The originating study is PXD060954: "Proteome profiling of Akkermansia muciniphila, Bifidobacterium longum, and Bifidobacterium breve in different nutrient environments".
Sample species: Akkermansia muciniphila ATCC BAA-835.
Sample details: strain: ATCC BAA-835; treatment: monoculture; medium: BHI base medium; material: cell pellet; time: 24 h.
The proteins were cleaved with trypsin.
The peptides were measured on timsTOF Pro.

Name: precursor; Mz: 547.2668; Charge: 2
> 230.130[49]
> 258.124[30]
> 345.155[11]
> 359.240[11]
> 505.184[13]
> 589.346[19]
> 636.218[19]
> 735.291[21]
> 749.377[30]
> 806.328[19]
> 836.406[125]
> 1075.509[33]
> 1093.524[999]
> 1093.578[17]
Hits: no peptide assigned